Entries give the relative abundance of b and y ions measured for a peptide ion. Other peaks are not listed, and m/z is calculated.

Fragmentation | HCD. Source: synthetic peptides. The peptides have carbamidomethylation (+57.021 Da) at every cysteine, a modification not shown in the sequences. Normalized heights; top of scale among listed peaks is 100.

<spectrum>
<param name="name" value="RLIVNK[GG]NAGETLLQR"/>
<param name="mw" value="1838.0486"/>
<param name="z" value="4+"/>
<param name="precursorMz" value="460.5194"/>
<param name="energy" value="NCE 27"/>
<m_z>175.119 208.634 265.176 270.192 303.178 315.700 383.277 416.262 419.767 437.577 476.788 482.345 512.307 529.346 540.817 596.388 605.339 622.341 630.393 655.862 679.363 712.404 759.436 816.457 838.526 887.495 952.569 1001.537 1023.606</m_z>
<rel_int>10 7 3 5 35 2 33 100 5 2 2 24 5 25 4 9 10 2 16 17 2 3 2 3 3 1 3 1 1</rel_int>
<annotation>"y1" "y3++" "y4++" "b2" "y2" "y5++" "b3" "y3" "b6++" "b11+++" "b7++" "b4" "b8++" "y4" "b9++" "b5" "b10++" "y10++" "y5" "b11++" "y11++" "b12++" "y6" "y7" "b6" "y8" "b7" "y9" "b8"</annotation>
</spectrum>

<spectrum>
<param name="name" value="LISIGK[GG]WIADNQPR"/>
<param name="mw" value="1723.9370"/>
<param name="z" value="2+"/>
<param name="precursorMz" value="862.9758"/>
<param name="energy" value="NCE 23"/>
<m_z>175.119 227.175 272.172 314.207 400.230 427.292 514.273 621.323 629.300 649.834 700.337 706.376 726.451 749.892 806.434 813.421 912.530 999.501 1025.614 1096.651 1211.678 1241.639 1298.660 1325.721 1453.780 1498.776</m_z>
<rel_int>4 8 29 8 8 3 24 6 22 22 45 33 33 100 14 34 23 47 33 10 17 10 40 6 14 6</rel_int>
<annotation>"y1" "b2" "y2" "b3" "y3" "b4" "y4" "y9++" "y5" "y10++" "y6" "y11++" "b6" "y12++" "y13++" "y7" "b7" "y8" "b8" "b9" "b10" "y9" "y10" "b11" "b12" "y12"</annotation>
</spectrum>

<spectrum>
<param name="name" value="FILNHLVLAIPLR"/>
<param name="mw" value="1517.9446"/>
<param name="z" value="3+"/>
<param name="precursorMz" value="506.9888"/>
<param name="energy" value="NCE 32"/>
<m_z>175.119 193.132 249.674 261.160 288.203 313.176 369.719 385.256 419.253 498.340 516.340 569.377 573.361 625.346 629.903 682.461 686.445 738.430 781.529 837.498 894.614 950.582 1021.619 1031.672</m_z>
<rel_int>27 13 4 21 7 8 4 100 3 34 34 73 12 20 37 79 15 19 78 24 31 11 19 4</rel_int>
<annotation>"y1" "y3++" "y4++" "b2" "y2" "b5++" "b6++" "y3" "b7++" "y4" "y9++" "y5" "y10++" "b5" "y11++" "y6" "y12++" "b6" "y7" "b7" "y8" "b8" "b9" "y9"</annotation>
</spectrum>

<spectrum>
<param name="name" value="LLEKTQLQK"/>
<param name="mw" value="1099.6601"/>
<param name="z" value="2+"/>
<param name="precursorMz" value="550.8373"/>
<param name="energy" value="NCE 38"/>
<m_z>147.113 227.175 275.171 356.218 373.232 388.255 437.753 494.295 516.314 585.361 617.362 713.419 745.457 826.503 874.499 987.583</m_z>
<rel_int>61 57 22 8 19 32 7 19 17 10 75 30 60 8 100 23</rel_int>
<annotation>"y1" "b2" "y2" "b3" "y6++" "y3" "y7++" "y8++" "y4" "b5" "y5" "b6" "y6" "b7" "y7" "y8"</annotation>
</spectrum>

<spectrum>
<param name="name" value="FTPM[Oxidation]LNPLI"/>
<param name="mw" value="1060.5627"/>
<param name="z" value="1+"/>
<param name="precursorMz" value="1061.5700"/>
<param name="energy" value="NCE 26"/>
<m_z>342.239 456.282 493.212 606.296 720.339 813.454 930.475</m_z>
<rel_int>13 17 6 14 56 100 21</rel_int>
<annotation>"y3" "y4" "b4" "b5" "b6" "y7" "b8"</annotation>
</spectrum>

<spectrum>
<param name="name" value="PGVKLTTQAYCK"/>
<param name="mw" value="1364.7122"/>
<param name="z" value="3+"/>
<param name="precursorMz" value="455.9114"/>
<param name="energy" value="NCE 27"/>
<m_z>147.113 155.081 248.168 254.150 271.126 298.692 307.143 335.155 349.216 382.245 385.679 413.245 448.764 470.207 495.329 541.244 556.792 596.377 606.326 634.837 669.302 697.424 770.350 825.483 871.398 896.520 984.482 1059.583 1112.577</m_z>
<rel_int>15 15 4 13 5 9 43 3 9 11 7 12 11 47 9 96 27 12 14 100 39 12 31 4 26 7 20 4 2</rel_int>
<annotation>"y1" "b2" "b5++" "b3" "y4++" "b6++" "y2" "y5++" "b7++" "b4" "y6++" "b8++" "b9++" "y3" "b5" "y4" "y9++" "b6" "y10++" "y11++" "y5" "b7" "y6" "b8" "y7" "b9" "y8" "b10" "y9"</annotation>
</spectrum>